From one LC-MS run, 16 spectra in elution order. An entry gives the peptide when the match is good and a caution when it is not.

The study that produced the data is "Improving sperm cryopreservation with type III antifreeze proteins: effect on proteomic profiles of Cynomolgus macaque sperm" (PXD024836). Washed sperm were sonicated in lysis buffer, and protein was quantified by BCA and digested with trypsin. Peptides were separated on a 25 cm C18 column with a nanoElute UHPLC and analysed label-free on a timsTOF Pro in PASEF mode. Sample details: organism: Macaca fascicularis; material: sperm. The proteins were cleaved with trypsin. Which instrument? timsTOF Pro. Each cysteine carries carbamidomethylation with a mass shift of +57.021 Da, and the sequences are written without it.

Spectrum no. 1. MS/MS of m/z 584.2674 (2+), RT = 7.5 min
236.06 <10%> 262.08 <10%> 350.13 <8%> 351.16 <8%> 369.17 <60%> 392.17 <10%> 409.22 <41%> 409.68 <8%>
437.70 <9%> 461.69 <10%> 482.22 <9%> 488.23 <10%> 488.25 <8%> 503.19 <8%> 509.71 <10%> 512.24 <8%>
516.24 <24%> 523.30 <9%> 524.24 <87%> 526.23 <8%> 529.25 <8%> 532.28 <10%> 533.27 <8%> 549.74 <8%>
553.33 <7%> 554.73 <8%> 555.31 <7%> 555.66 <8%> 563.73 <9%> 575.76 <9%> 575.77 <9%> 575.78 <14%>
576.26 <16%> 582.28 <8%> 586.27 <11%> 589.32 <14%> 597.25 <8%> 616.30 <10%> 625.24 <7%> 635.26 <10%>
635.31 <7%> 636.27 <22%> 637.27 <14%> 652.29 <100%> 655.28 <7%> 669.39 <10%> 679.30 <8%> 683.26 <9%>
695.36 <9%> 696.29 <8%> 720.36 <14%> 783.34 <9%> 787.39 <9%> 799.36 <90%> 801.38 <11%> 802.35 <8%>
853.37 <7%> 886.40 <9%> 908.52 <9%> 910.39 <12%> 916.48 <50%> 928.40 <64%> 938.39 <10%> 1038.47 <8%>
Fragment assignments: 409.22 y3 +YAR | 524.24 y4 +D | 652.29 y5 +Q | 799.36 y6 +F | 928.40 y7 +E | 369.17 b3 +[Glu->pyro-Glu]-EKE | 516.24 b4 +F | 461.69 b7^2+ +QDY | 635.26 y5-NH3 | 910.39 y7-H2O | 1038.47 y8-H2O | 351.16 b3-H2O | 488.25 a4 | 575.76 precursor-NH3^2+ | 350.13 internal DYA | 533.27 internal KEFQ
Possible sequences:
#1 [Glu->pyro-Glu]-EKEFQDYAR (possible)
Observed mass: 1166.520 Da

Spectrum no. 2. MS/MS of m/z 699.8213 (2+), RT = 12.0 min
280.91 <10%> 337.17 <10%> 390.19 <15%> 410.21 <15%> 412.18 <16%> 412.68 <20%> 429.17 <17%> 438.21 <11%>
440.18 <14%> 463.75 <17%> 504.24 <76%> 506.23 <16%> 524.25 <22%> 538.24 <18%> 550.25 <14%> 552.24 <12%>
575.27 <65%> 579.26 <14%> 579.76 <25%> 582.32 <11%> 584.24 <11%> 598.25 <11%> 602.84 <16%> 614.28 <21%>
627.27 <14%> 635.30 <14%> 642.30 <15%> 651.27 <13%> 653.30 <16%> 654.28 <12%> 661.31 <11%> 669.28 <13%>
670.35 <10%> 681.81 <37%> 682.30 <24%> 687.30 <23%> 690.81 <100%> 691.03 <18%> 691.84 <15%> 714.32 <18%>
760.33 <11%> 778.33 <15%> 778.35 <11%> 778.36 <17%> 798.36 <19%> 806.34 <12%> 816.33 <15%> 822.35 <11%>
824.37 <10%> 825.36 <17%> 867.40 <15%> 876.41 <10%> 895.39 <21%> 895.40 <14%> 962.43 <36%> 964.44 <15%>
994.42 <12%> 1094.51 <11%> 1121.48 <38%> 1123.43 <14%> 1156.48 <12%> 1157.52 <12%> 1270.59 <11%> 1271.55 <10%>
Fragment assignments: 504.24 y4 | 575.27 y5 +A | 438.21 y7^2+ +YH | 962.43 y8 +S | 550.25 y9^2+ +H | 635.30 y11^2+ +IG | 524.25 b5 | 687.30 b6 +Y | 824.37 b7 +H | 412.68 b7^2+ | 895.40 b8 +A | 1121.48 b10 +PE | 506.23 b5-H2O | 806.34 b7-H2O | 552.24 b10-H2O^2+ | 867.40 a8 | 690.81 precursor-H2O^2+
Possible sequences:
#1 EIGHSYHAPEMK (confident)
Observed mass: 1397.628 Da; Peptide ends: one end was not made by the enzyme

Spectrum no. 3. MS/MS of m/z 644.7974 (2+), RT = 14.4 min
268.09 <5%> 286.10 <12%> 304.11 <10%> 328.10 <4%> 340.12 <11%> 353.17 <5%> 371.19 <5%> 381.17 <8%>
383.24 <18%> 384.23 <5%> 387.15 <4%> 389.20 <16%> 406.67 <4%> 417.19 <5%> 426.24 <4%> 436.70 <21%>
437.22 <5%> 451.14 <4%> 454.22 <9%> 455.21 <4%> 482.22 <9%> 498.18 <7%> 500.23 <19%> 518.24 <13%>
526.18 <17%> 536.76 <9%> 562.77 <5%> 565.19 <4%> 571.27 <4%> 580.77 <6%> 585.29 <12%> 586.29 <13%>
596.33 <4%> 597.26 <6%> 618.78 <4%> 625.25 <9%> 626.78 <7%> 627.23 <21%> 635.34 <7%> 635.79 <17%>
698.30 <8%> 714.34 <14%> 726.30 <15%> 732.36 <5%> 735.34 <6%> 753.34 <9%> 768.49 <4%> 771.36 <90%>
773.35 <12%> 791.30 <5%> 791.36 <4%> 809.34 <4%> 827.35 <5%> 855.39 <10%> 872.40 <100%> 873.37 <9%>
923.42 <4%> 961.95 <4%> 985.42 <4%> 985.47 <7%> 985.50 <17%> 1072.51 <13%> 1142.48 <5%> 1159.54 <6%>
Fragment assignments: 383.24 y3 +HVK | 585.29 y5 +SD | 714.34 y6 +E | 771.36 y7 +G | 872.40 y8 +T | 436.70 y8^2+ | 985.50 y9 +L | 1072.51 y10 +S | 536.76 y10^2+ | 1159.54 y11 +S | 304.11 b3 +ESS | 417.19 b4 +L | 518.24 b5 +T | 1142.48 b11 | 753.34 y7-H2O | 571.27 y11-H2O^2+ | 286.10 b3-H2O | 500.23 b5-H2O | 389.20 a4 | 635.79 precursor-H2O^2+ | 340.12 internal SDH
Possible sequences:
#1 ESSLTGESDHVK (confident)
Observed mass: 1287.580 Da; Peptide ends: one end was not made by the enzyme

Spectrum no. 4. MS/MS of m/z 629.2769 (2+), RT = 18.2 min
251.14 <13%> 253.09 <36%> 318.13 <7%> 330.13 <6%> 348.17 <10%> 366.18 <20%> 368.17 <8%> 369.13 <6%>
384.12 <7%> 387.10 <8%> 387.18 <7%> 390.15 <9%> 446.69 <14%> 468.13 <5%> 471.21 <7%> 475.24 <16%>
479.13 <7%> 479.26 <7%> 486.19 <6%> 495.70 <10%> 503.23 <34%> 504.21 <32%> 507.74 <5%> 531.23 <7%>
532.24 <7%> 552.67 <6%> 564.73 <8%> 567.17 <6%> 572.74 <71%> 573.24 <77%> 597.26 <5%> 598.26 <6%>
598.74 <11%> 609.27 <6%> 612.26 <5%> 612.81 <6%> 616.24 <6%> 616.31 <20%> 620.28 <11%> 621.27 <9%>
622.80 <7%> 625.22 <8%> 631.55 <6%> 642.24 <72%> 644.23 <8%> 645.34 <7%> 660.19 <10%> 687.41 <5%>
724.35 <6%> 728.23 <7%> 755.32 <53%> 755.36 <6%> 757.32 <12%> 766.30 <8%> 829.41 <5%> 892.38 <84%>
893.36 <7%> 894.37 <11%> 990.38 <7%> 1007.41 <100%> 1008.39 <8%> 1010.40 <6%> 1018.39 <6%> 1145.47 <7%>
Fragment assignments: 642.24 y4 | 755.32 y5 +I | 892.38 y6 +H | 446.69 y6^2+ | 1007.41 y7 +D | 504.21 y7^2+ | 572.74 y8^2+ +H | 251.14 b2 +IH | 366.18 b3 +D | 503.23 b4 +H | 616.31 b5 +I | 625.22 y4-NH3 | 990.38 y7-NH3 | 495.70 y7-NH3^2+ | 348.17 b3-H2O | 475.24 a4 | 253.09 internal HD | 390.15 internal HDH | 468.13 internal FCC | 573.24 y8^2+ 13C
Possible sequences:
#1 IHDHIFCCR (confident)
Observed mass: 1256.539 Da; Peptide ends: one end was not made by the enzyme

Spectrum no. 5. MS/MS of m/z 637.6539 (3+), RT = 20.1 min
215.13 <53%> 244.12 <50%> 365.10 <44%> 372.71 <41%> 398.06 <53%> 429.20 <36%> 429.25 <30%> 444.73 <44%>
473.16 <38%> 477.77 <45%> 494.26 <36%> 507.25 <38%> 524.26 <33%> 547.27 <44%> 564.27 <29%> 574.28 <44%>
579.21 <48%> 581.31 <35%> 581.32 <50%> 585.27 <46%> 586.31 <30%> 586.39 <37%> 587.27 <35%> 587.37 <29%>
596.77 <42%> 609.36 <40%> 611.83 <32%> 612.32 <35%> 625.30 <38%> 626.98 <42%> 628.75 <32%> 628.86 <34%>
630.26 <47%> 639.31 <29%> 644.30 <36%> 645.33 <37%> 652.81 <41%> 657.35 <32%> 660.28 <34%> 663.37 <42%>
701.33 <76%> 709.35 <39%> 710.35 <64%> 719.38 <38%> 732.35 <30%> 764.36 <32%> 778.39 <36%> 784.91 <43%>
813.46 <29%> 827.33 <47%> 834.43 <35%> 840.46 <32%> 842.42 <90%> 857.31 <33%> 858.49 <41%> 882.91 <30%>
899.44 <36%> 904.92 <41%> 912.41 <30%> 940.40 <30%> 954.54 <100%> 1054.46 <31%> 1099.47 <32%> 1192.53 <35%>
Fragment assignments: 244.12 y2 +PQ | 494.26 y4 +LH | 372.71 y6^2+ +HI | 429.25 y7^2+ +L | 954.54 y8 +P | 477.77 y8^2+ | 663.37 y11^2+ +NKE | 784.91 y14^2+ +GGE | 842.42 y15^2+ +D | 899.44 y16^2+ +N | 1054.46 b10 | 652.81 b12^2+ +LH | 709.35 b13^2+ +I | 834.43 b15^2+ +LH | 840.46 y7-NH3 | 719.38 y12-NH3^2+ | 940.40 b9-NH3 | 644.30 b12-NH3^2+
Possible sequences:
#1 LNDGGENKEPLHILHPQ (confident)
Observed mass: 1909.940 Da; Peptide ends: one end was not made by the enzyme

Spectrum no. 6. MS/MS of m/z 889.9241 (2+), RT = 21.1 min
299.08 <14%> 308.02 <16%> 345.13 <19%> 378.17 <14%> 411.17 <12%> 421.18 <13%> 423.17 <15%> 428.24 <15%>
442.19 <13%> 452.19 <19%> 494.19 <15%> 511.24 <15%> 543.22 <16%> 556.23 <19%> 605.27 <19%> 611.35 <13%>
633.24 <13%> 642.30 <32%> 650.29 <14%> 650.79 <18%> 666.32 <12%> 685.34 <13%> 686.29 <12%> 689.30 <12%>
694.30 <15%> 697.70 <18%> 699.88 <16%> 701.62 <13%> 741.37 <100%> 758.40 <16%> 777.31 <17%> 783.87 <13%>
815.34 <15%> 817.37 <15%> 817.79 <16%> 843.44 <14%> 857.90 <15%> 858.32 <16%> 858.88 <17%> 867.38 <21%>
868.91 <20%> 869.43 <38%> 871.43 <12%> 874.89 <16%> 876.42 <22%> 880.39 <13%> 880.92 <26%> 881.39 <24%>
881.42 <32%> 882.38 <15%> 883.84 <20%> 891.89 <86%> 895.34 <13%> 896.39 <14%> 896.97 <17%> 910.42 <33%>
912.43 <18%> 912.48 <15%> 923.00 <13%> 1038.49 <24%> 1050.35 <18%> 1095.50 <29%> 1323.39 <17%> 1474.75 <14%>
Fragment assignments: 910.42 y8 | 1038.49 y9 +Q | 442.19 b4 | 642.30 b6 +SL | 741.37 b7 +V | 869.43 b8 +Q | 1095.50 b10 +PE | 666.32 y6-H2O | 511.24 y9-NH3^2+ | 880.92 precursor-H2O^2+ | 881.42 precursor-NH3^2+
Possible sequences:
#1 PTQDSLVQPESHAQNK (possible)
Observed mass: 1777.834 Da

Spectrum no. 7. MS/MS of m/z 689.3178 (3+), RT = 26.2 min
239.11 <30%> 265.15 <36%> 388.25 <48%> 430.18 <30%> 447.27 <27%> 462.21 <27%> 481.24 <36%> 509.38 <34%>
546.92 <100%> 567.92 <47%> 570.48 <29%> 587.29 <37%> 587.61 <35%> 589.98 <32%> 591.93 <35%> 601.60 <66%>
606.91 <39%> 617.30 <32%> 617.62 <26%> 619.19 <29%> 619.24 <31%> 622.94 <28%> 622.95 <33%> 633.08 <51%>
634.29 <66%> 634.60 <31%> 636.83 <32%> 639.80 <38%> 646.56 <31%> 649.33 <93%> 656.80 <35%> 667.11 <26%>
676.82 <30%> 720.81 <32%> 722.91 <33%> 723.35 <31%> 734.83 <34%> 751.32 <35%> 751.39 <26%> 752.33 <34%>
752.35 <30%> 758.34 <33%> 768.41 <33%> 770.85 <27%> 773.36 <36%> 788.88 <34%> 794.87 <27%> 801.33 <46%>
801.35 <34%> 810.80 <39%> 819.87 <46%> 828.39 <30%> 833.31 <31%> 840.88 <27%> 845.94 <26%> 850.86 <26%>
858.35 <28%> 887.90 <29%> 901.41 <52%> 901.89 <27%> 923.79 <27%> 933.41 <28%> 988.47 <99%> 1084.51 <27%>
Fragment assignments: 265.15 y2 +VF | 988.47 y9 | 788.88 y14^2+ | 933.41 y16^2+ +CE | 819.87 b15^2+ | 901.41 b16^2+ +Y | 462.21 b8-H2O^2+
Possible sequences:
#1 SLCEQVSHHPPSAAHYVF (possible)
Observed mass: 2064.932 Da

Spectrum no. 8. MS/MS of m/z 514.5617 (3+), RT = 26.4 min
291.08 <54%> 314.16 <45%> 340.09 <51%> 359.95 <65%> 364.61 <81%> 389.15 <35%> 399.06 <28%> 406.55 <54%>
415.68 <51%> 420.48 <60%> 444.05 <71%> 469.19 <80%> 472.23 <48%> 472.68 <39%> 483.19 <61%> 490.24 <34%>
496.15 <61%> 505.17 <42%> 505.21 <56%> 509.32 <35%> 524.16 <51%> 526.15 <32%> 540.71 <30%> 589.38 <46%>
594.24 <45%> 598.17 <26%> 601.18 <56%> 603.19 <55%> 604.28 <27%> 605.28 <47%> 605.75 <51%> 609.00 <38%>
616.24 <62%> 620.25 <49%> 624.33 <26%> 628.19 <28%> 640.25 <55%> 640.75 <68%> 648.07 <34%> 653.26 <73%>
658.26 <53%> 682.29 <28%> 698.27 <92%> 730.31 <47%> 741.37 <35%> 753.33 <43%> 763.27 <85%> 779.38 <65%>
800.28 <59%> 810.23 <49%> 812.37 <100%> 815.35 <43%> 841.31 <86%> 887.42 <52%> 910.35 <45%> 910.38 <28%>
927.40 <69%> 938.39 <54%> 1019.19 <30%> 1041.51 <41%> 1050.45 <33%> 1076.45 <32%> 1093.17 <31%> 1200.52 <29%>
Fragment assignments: 490.24 y3 +EWR | 604.28 y4 +N | 812.37 y6 +AH | 927.40 y7 +D | 1200.52 y9 +CL | 730.31 b6 | 472.23 y3-H2O | 910.38 y7-NH3
Possible sequences:
#1 INNCLDAHNEWR (possible)
Observed mass: 1540.663 Da

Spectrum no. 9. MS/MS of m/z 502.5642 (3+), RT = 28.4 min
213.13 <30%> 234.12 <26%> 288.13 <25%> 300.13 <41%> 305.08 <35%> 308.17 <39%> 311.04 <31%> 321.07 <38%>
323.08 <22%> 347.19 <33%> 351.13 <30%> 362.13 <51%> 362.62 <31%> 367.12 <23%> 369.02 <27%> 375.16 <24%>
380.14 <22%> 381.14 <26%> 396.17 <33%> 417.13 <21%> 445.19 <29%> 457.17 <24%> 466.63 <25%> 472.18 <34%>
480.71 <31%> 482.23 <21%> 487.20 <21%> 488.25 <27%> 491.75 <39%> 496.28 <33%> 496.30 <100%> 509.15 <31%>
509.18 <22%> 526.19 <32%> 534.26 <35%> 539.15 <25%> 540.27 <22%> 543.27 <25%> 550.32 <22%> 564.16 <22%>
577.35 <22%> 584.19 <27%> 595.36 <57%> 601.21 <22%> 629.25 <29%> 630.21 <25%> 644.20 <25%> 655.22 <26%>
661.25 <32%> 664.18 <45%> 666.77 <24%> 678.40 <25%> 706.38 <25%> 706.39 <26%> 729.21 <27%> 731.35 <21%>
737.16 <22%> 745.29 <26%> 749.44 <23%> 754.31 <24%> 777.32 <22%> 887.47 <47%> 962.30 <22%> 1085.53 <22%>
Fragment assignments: 213.13 y3^2+ +HLR | 496.30 y4 +A | 595.36 y5 +V | 887.47 y7 +YE | 1085.53 y9 +ES[Dehydrated] | 543.27 y9^2+ | 706.39 y6-H2O | 534.26 y9-H2O^2+ | 601.21 b6-H2O
Possible sequences:
#1 GESFES[Dehydrated]YEVAHLR (unlikely)
#2 GESFE[Dehydrated]SYEVAHLR (unlikely)
The site of the modification is ambiguous.
Observed mass: 1504.671 Da

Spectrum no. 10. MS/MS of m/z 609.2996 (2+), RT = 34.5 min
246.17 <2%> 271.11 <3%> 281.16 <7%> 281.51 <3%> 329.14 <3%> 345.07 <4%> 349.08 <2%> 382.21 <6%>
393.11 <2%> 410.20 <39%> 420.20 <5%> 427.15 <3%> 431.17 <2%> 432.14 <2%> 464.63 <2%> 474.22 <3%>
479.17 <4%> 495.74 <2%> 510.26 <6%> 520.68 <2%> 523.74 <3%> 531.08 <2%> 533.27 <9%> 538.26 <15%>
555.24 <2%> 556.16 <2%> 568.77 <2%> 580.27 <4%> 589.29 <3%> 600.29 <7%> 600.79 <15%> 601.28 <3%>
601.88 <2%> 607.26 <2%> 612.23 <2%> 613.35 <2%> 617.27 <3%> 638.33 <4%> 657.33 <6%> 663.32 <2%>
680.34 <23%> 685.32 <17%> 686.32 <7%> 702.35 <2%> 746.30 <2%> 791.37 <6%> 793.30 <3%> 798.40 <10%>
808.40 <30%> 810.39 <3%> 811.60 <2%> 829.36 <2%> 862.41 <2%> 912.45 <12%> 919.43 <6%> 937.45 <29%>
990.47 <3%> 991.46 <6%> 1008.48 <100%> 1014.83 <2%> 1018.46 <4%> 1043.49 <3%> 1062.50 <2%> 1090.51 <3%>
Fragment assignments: none made
Possible sequences: unknown
Observed mass: 1216.585 Da

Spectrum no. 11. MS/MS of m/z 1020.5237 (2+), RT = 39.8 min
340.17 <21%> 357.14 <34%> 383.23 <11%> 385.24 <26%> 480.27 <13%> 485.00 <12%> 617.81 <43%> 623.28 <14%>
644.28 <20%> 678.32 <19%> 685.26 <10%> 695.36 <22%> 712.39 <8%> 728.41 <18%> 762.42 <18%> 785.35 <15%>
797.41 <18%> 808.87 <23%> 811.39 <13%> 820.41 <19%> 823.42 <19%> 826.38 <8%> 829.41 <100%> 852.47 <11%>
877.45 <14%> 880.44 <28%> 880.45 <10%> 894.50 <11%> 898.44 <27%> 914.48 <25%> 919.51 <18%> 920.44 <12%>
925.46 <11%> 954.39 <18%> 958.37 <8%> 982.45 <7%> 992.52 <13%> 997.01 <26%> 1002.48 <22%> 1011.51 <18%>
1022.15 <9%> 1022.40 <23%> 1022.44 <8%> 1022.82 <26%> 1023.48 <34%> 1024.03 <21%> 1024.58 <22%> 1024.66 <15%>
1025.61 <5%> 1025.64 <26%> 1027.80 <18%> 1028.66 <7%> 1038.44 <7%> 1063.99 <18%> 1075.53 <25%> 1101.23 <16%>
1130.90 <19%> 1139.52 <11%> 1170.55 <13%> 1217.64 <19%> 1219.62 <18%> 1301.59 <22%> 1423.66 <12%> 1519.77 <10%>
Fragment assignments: 762.42 y7 | 877.45 y8 +D | 1217.64 y12 | 829.41 y16^2+ | 383.23 b4 | 480.27 b5 +P | 695.36 b7 +QS | 823.42 b8 +Q | 820.41 y16-H2O^2+ | 1075.53 b11-NH3 | 1011.51 precursor-H2O^2+
Possible sequences:
#1 PAITPQSQPATADSTVTVQK (probable)
Observed mass: 2039.033 Da; Peptide ends: one end was not made by the enzyme

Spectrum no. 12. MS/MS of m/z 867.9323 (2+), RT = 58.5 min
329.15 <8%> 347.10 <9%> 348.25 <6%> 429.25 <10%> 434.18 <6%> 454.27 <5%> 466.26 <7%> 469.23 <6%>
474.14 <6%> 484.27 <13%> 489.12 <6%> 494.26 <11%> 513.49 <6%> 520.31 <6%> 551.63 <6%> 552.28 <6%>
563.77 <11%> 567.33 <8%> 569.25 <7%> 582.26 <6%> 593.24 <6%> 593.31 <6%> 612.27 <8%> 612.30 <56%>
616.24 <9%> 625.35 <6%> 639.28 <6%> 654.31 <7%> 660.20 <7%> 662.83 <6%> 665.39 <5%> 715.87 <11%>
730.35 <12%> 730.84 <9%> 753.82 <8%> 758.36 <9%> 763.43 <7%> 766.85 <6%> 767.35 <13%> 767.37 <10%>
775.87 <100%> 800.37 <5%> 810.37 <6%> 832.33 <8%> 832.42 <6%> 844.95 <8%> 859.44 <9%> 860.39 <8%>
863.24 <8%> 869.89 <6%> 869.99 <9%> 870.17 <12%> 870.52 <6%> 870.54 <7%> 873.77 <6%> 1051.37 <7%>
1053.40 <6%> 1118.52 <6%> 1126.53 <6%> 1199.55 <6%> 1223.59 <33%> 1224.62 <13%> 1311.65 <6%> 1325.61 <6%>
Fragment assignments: 730.35 y5 | 563.77 y9^2+ | 1223.59 y10 +P | 612.30 y10^2+ | 662.83 y11^2+ +T | 775.87 y13^2+ +PE | 832.42 y14^2+ +L | 654.31 y11-NH3^2+ | 767.37 y13-NH3^2+ | 494.26 b5-H2O
Possible sequences:
#1 ALPETPPAIDWAYYK (probable)
Observed mass: 1733.850 Da; Peptide ends: one end was not made by the enzyme

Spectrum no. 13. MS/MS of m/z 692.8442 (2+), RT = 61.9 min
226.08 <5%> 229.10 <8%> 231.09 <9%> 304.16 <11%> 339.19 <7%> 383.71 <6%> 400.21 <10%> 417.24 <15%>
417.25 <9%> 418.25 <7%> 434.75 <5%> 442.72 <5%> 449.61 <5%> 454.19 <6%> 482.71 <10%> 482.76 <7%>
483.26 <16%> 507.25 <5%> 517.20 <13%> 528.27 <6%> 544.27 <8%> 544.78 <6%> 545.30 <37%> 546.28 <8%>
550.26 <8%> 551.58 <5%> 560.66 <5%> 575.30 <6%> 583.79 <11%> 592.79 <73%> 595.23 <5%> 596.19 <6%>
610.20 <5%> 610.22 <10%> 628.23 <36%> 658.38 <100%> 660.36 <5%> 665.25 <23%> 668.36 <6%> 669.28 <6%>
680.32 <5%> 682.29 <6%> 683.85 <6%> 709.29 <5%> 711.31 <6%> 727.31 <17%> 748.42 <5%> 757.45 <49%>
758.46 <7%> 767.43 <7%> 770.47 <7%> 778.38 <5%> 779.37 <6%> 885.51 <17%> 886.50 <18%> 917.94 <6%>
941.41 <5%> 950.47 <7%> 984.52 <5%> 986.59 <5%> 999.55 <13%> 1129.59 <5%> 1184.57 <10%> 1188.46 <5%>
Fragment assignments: 304.16 y2 +ER | 417.25 y3 +L | 545.30 y4 +Q | 658.38 y5 +L | 757.45 y6 +V | 885.51 y7 +Q | 628.23 b5 | 727.31 b6 +V | 400.21 y3-NH3 | 528.27 y4-NH3 | 482.76 y8-H2O^2+ | 483.26 y8-NH3^2+ | 610.22 b5-H2O | 709.29 b6-H2O | 683.85 precursor-H2O^2+ | 226.08 internal N[Ammonia-loss]Q | 454.19 internal EN[Ammonia-loss]QV
Possible sequences:
#1 CIEN[Ammonia-loss]QVLQLER (unlikely)
#2 CIENQ[Ammonia-loss]VLQLER (unlikely)
The site of the modification is ambiguous.
Observed mass: 1383.674 Da

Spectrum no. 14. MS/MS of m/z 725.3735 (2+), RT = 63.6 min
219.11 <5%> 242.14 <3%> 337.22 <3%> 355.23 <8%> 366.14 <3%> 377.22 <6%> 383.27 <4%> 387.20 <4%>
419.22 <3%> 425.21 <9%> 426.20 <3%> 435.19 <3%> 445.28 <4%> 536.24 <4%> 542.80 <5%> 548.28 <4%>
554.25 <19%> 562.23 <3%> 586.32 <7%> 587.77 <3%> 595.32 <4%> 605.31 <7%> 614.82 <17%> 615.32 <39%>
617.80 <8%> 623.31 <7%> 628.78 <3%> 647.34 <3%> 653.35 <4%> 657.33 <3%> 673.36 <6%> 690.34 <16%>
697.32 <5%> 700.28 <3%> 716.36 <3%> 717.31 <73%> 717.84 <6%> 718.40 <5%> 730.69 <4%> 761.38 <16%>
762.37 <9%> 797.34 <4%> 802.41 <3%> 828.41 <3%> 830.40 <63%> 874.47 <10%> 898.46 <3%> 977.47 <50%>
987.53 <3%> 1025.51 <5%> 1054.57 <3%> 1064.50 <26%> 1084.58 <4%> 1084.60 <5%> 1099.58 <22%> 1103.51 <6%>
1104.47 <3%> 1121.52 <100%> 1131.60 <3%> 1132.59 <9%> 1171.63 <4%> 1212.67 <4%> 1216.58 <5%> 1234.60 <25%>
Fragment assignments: 690.34 y6 | 761.38 y7 +A | 874.47 y8 +L | 987.53 y9 +L | 1084.60 y10 +P | 542.80 y10^2+ | 1171.63 y11 +S | 586.32 y11^2+ | 366.14 b3 +FMS | 716.36 precursor-H2O^2+
Possible sequences:
#1 FMSPLLAPDSMLK (possible)
Observed mass: 1448.732 Da

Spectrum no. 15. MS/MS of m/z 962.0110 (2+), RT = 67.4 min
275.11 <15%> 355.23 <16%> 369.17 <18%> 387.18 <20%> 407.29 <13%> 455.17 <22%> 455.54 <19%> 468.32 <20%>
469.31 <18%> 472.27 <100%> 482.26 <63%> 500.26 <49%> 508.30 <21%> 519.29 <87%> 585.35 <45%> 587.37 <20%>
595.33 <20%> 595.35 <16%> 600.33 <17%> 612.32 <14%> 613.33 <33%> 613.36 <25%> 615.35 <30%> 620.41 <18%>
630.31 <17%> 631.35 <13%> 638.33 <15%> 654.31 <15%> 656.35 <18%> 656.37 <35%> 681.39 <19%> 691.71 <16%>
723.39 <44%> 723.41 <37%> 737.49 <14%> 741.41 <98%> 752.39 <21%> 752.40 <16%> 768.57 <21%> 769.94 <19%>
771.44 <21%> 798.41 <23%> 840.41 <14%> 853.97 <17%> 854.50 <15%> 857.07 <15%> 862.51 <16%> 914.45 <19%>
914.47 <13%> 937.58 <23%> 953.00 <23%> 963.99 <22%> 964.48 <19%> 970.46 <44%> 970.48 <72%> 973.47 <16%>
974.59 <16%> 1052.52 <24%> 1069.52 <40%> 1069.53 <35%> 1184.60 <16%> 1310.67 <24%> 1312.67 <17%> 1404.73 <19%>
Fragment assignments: 519.29 y4 | 656.35 y5 +H | 798.41 y7 +AA | 970.48 y9 +GD | 1069.53 y10 +V | 1310.67 y12 +QL | 853.97 y16^2+ | 387.18 b4 | 500.26 b5 +I | 613.36 b6 +L | 741.41 b7 +Q | 854.50 b8 +L | 1404.73 b14 | 1052.52 y10-NH3 | 369.17 b4-H2O | 482.26 b5-H2O | 595.35 b6-H2O | 723.41 b7-H2O | 472.27 a5 | 585.35 a6 | 953.00 precursor-H2O^2+ | 355.23 internal ILQ | 468.32 internal LILQ
Possible sequences:
#1 SEGLILQLVGDAAHPQFK (probable)
Observed mass: 1922.007 Da; Peptide ends: one end was not made by the enzyme

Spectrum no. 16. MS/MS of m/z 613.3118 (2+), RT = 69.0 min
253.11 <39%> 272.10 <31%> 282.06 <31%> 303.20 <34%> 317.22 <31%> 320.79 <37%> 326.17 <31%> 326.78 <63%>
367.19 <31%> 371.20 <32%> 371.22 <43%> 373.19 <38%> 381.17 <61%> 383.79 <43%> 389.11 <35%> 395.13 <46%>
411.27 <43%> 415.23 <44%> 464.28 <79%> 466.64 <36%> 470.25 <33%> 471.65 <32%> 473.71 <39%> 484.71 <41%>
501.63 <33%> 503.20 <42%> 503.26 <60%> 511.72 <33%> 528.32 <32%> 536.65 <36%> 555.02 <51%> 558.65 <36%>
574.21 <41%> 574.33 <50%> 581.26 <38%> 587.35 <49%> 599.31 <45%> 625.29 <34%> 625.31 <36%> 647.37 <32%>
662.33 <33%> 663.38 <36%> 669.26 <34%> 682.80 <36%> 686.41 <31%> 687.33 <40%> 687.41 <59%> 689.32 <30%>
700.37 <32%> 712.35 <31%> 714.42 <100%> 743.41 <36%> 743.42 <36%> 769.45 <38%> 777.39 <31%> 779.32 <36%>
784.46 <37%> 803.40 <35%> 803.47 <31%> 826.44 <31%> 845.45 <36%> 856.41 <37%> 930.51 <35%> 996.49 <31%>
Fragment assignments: 381.17 y3 +QAY | 625.31 y5 +LM | 714.42 b7 | 845.45 b8 +M
Possible sequences:
#1 YLGPAVLMQAY (unlikely)
Observed mass: 1224.609 Da